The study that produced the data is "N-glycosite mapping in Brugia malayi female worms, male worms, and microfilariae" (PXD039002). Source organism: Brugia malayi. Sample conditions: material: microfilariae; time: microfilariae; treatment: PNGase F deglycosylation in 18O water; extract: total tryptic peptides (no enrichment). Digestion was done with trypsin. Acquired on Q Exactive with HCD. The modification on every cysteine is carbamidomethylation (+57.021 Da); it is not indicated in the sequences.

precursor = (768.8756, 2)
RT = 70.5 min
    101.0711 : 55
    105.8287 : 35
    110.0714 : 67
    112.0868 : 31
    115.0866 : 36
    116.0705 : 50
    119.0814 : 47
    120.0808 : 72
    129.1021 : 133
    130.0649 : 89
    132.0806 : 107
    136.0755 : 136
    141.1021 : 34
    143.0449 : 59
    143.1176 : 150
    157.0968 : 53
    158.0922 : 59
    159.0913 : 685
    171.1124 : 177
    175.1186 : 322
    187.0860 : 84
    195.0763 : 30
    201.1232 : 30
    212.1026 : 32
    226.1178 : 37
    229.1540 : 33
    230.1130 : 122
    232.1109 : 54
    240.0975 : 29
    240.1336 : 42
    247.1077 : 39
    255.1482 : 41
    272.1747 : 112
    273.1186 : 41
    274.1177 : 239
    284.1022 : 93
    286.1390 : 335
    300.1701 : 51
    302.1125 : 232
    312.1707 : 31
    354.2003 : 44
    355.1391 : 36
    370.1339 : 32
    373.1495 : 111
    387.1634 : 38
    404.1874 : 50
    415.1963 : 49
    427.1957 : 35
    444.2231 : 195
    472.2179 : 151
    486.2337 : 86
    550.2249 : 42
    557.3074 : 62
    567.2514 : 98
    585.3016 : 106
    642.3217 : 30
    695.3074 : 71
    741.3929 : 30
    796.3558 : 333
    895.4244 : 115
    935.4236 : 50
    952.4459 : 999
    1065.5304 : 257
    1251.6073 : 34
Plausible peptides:
#1 VADWIGVTQYNDR (0.99)
Mods: none
Molecular formula: C68H101N19O22
Mass error: -0.1 ppm
Neutral mass: 1535.737 Da
Peak labels:
    101.0711 : 55 [imm Q]
    105.8287 : 35 [?]
    110.0714 : 67 [?]
    112.0868 : 31 [imm R-NH3]
    115.0866 : 36 [?]
    116.0705 : 50 [?]
    119.0814 : 47 [?]
    120.0808 : 72 [?]
    129.1021 : 133 [int GV-CO]
    130.0649 : 89 [?]
    132.0806 : 107 [?]
    136.0755 : 136 [imm Y]
    141.1021 : 34 [?]
    143.0449 : 59 [?]
    143.1176 : 150 [a2]
    157.0968 : 53 [int GV]
    158.0922 : 59 [y1-NH3]
    159.0913 : 685 [imm W]
    171.1124 : 177 [b2]
    175.1186 : 322 [y1]
    187.0860 : 84 [?]
    195.0763 : 30 [?]
    201.1232 : 30 [int VT]
    212.1026 : 32 [int TQ-H2O]
    226.1178 : 37 [?]
    229.1540 : 33 [?]
    230.1130 : 122 [int TQ]
    232.1109 : 54 [?]
    240.0975 : 29 [?]
    240.1336 : 42 [?]
    247.1077 : 39 [?]
    255.1482 : 41 [?]
    272.1747 : 112 [int WI-CO]
    273.1186 : 41 [y2-NH3]
    274.1177 : 239 [int DW-CO]
    284.1022 : 93 [?]
    286.1390 : 335 [b3]
    300.1701 : 51 [int WI]
    302.1125 : 232 [int DW]
    312.1707 : 31 [?]
    354.2003 : 44 [?]
    355.1391 : 36 [?]
    370.1339 : 32 [?]
    373.1495 : 111 [int ADW]
    387.1634 : 38 [y3-NH3]
    404.1874 : 50 [y3]
    415.1963 : 49 [int DWI]
    427.1957 : 35 [?]
    444.2231 : 195 [a4]
    472.2179 : 151 [b4]
    486.2337 : 86 [int ADWI]
    550.2249 : 42 [y4-NH3]
    557.3074 : 62 [a5]
    567.2514 : 98 [y4]
    585.3016 : 106 [b5]
    642.3217 : 30 [b6]
    695.3074 : 71 [y5]
    741.3929 : 30 [b7]
    796.3558 : 333 [y6]
    895.4244 : 115 [y7]
    935.4236 : 50 [y8-NH3]
    952.4459 : 999 [y8]
    1065.5304 : 257 [y9]
    1251.6073 : 34 [y10]